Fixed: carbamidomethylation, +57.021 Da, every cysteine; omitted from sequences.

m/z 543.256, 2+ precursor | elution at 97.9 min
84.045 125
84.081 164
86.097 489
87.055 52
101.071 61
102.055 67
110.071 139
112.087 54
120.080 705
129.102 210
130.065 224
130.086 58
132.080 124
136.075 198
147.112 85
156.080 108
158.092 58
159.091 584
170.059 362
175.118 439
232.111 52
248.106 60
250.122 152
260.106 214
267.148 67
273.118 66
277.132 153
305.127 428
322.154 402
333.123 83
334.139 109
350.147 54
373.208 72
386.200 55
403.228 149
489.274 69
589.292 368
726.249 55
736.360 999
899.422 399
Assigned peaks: 175.118 y1 | 403.228 y3 | 589.292 y5 | 736.360 y6 | 899.422 y7 | 350.147 b2 | 158.092 y1-NH3 | 273.118 y2-NH3 | 386.200 y3-NH3 | 322.154 a2 | 334.139 internal FGE | 84.045 imm E-H2O | 86.097 imm L/I | 102.055 imm E | 112.087 imm R-NH3 | 120.080 imm F | 136.075 imm Y | 159.091 imm W
Call: WYFGEIDR [99%]
Modified residues: none
Theoretical neutral mass: 1084.4978 Da
Share of listed intensity explained: 64%
Cleavages seen: 5 of 7
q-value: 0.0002
Protein's organism: Mytilus edulis
Measured neutral mass: 1084.497 Da
Order not shown by the fragments: G4-E5, I6-D7

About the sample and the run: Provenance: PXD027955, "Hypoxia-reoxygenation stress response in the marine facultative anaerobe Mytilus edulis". Material from Mytilus edulis was analysed. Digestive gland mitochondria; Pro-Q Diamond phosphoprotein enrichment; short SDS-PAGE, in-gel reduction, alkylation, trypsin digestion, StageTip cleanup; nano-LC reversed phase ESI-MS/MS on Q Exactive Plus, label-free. Sample conditions: material: digestive gland mitochondria; extract: phosphoprotein enrichment; treatment: normoxic control. Protease used: trypsin.